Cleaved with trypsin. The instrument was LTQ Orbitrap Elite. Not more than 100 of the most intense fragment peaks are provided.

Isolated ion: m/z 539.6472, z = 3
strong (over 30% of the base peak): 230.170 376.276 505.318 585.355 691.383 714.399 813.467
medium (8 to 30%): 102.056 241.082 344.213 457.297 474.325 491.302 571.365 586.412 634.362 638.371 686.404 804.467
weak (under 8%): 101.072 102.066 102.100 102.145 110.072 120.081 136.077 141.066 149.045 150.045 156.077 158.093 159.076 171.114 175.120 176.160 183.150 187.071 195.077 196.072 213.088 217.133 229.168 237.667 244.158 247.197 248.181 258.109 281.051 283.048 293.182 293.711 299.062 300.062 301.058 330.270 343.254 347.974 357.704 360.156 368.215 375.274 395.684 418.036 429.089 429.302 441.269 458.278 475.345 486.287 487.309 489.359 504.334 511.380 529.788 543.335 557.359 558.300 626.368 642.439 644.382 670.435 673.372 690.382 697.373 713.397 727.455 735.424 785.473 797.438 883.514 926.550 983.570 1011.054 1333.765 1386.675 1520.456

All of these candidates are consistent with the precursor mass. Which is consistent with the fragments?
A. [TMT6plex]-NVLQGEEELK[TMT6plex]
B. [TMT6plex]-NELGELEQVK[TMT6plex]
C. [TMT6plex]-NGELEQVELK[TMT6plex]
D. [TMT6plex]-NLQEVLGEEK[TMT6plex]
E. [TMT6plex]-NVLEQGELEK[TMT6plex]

D; [TMT6plex]-NLQEVLGEEK[TMT6plex].

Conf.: 99%
Matched peaks:
101.07  imm Q
102.06  imm E
159.08  int(GE-28)
171.11  int(LG)
187.07  int(GE)
230.17  cleaved tag
244.16  y2-18(2+)
258.11  int(QE)
344.21  b1
376.28  y1
429.30  a2
457.30  b2
487.31  y2-18
505.32  y2
557.36  a3
585.36  b3
634.36  y3
673.37  y4-18
686.40  a4
691.38  y4
697.37  b4-17
714.40  b4
785.47  a5
804.47  y5
813.47  b5
926.55  b6
983.57  b7